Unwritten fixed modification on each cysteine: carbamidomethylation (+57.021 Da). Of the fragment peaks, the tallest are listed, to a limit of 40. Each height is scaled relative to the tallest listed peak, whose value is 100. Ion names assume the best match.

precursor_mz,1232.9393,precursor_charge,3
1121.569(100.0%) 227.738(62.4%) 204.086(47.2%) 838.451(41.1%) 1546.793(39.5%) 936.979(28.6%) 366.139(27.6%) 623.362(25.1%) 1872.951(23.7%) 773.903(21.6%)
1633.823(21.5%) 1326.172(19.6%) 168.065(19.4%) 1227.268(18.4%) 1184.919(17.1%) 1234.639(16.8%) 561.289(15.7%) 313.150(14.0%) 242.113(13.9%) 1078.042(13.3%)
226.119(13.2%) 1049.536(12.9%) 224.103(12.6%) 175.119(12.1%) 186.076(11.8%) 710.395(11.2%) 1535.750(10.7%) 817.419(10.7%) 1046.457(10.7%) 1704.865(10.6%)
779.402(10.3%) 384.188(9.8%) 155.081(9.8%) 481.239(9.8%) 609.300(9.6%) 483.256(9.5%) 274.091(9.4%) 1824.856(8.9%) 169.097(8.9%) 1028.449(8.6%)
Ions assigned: 1121.57 [y10], 838.45 [y7], 1546.79 [y14], 936.98 [y18²⁺], 623.36 [y5], 1872.95 [y18], 773.90 [y14²⁺], 1633.82 [y15], 1326.17 [y26²⁺], 1227.27 [precursor-NH3³⁺], 1184.92 [y35³⁺], 561.29 [y10²⁺], 313.15 [internal-PSQ], 242.11 [b3], 1078.04 [y21²⁺], 226.12 [internal-PQ], 1049.54 [y20²⁺], 224.10 [b3-H2O], 175.12 [y1], 710.40 [y6], 1535.75 [y30²⁺], 817.42 [y15²⁺], 1046.46 [b11], 1704.87 [y16], 384.19 [internal-PGTQ], 155.08 [internal-PG], 481.24 [b6-H2O], 609.30 [b7-H2O], 483.26 [internal-PGSIQ], 1824.86 [b19], 169.10 [internal-PA], 1028.45 [b11-H2O]
Call: GSPGSIQGTTCPGTQLGPQPAASPSQLPADQSPHTLR (prob. 90%)
Mods: only the fixed ones
Molecular formula: C155H250N48O55S
Theoretical neutral mass: 3695.7962 Da
Explained intensity: 74%
Backbone bonds with an ion: 15 of 36
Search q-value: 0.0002
Precursor neutral mass: 3695.796 Da
Residues whose order the peaks leave open: G1-S2, G4-Q7, G8-C11, P12-L16, P18-Q19, P20-A21, P24-L27, P28-D30, P33-L36

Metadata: Proteolysis was carried out with trypsin. Fragmentation mode: HCD.